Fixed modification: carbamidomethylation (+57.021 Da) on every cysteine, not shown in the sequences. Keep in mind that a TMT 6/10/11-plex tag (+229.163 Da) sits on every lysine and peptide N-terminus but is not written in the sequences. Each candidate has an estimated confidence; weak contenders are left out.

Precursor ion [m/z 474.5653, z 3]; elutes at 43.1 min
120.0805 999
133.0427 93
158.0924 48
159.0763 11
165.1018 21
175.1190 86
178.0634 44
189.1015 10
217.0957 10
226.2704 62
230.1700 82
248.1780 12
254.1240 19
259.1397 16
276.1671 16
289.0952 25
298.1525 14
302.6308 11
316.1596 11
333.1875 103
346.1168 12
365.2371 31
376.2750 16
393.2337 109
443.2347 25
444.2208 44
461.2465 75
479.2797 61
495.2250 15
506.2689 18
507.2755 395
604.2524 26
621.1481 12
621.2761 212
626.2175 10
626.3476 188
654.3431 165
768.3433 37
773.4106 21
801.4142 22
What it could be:
1. YNFFCQGTR (confidence 99%)
Monoisotopic mass: 1420.6761 Da
Matched intensity: 91%
Cleavages seen: 8 of 8
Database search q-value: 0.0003
From protein: Very long chain fatty acid elongase 5 (ELOVL5, Q9NYP7)
Residues: 92-100
Marked peaks: 120.08 (imm F), 133.04 (imm C(cam)), 158.09 (y1-NH3), 159.08 (internal GT), 175.12 (y1), 230.17 (cleaved tag), 259.14 (y2-NH3), 276.17 (y2), 289.10 (internal CQ), 302.63 (y5-NH3 2+), 316.16 (y3-NH3), 333.19 (y3), 346.12 (internal CQG), 365.24 (a1), 393.23 (b1), 443.23 (y4-H2O), 444.22 (y4-NH3), 461.25 (y4), 479.28 (a2), 507.28 (b2), 604.25 (y5-NH3), 621.28 (y5), 626.35 (a3), 654.34 (b3), 768.34 (y6), 801.41 (b4)

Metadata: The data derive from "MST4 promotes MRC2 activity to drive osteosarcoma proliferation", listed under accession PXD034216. The sample was taken from Homo sapiens. The sample: strain: SaOS-2; material: osteosarcoma cells; tmt mix: MST4 overexpression and empty vector control, three replicates each. The peptides result from digestion with trypsin. Instrument: Orbitrap Fusion; fragmentation: HCD.